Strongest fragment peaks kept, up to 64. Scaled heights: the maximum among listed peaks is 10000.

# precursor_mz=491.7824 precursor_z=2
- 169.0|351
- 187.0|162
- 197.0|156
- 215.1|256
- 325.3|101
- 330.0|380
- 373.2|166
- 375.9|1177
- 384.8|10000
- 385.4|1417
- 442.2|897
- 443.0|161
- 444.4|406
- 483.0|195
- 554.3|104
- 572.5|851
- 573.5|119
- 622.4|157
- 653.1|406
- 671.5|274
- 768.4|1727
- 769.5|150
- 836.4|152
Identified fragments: y3 +PEK (373.2), y4 +A (444.4), y5 +K (572.5), y6 +V (671.5), y7 +P (768.4), y7++ (384.8), y8++ +D (442.2), b2 +VD (215.1), y7-H2O++ (375.9), y5 iso1 (573.5), y7 iso1 (769.5)
Proposed sequence: VDPVKAPEK
Estimated confidence: confident, 99%
PTMs: none
Chemical formula: C44H75N11O14
Intensity explained: 81%
Bonds covered: 6 of 8
From protein: Aldehyde-alcohol dehydrogenase (adhE, A0A136WFY6)
Location: 389-397
Specificity: one end was not made by the enzyme
Stretches of unproven order: P7-K9

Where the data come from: Organisms in this study: Acetobacterium wieringae and Anaerotignum neopropionicum DSM 3847. Sample conditions: strain: Acetobacterium wieringae strain JM + Anaerotignum neopropionicum DSM 3847; material: cell pellet; treatment: carbon monoxide with 20 mM acetate; medium: basal medium with 1 mM formate, 0.1 g/L yeast extract, 20 mM acetate, CO/N2/CO2 (50:30:20) headspace; time: day 15; extract: SDS lysate, in-gel trypsin digest; fraction: gel slice 1. Protease used: trypsin. The measurements used LTQ Orbitrap as the mass spectrometer and CID for fragmentation. Low-resolution MS/MS; allow 0.5 m/z on fragment masses.